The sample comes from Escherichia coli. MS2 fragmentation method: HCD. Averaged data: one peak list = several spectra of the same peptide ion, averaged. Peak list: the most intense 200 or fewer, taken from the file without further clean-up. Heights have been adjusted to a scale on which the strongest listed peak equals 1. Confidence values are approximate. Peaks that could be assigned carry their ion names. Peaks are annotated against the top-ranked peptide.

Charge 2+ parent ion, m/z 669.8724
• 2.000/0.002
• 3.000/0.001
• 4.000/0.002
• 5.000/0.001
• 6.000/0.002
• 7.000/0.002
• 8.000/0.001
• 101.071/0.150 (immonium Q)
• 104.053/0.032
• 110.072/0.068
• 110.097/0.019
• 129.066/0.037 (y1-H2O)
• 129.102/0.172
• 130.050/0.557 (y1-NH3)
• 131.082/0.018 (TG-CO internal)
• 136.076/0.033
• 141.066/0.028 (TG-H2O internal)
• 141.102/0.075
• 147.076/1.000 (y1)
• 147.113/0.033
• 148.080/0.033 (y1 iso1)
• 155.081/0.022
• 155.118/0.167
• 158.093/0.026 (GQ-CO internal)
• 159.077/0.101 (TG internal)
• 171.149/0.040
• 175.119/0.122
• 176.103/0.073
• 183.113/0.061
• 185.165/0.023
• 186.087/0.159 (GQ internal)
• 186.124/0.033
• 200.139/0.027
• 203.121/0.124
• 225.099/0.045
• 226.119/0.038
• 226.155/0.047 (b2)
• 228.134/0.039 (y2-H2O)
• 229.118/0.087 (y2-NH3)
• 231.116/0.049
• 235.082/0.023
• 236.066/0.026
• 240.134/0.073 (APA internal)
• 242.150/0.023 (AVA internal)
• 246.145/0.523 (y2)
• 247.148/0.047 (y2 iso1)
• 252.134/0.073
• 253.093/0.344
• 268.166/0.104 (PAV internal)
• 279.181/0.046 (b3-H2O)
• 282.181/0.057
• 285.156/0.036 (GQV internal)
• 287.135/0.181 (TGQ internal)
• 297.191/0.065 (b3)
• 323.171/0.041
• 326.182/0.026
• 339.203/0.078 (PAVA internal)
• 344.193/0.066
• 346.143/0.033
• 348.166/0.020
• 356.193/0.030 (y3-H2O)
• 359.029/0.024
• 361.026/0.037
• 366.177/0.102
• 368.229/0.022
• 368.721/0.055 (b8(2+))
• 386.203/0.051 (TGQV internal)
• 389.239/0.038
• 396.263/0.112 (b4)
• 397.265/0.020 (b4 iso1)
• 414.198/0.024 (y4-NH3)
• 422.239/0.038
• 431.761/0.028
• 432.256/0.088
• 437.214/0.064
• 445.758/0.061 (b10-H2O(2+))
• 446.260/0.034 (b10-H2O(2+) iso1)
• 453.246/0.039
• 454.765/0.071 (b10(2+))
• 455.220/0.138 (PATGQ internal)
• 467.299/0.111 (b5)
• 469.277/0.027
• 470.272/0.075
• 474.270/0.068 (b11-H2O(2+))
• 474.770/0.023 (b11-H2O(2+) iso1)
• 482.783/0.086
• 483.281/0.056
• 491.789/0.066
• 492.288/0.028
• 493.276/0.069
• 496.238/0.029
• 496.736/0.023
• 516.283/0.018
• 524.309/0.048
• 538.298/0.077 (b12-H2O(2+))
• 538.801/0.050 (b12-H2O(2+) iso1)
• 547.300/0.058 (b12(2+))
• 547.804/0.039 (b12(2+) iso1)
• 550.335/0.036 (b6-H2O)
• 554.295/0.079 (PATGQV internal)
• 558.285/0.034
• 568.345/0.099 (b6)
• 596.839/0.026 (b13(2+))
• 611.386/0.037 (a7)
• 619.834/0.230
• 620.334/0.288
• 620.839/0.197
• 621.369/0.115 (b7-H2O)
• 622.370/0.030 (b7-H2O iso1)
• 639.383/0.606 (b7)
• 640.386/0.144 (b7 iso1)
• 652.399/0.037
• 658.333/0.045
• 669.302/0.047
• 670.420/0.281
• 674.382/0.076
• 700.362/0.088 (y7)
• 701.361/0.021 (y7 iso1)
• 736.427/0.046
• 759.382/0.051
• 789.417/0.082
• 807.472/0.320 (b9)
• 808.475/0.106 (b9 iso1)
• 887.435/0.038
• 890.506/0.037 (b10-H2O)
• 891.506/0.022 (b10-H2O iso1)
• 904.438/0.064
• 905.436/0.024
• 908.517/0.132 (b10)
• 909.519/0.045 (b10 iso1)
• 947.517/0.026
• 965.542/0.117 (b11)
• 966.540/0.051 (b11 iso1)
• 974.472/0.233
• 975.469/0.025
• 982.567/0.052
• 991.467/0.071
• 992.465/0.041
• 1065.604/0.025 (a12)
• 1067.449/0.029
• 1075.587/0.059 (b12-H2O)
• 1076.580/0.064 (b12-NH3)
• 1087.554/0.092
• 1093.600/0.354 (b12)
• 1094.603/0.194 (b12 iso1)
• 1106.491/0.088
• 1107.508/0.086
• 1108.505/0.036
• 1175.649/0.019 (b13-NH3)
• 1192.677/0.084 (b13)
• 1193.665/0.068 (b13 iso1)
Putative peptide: KPAVATAPATGQVQ
Estimated probability: 0.99
Matched intensity: 58%
Residues the ladder does not order: K1-P2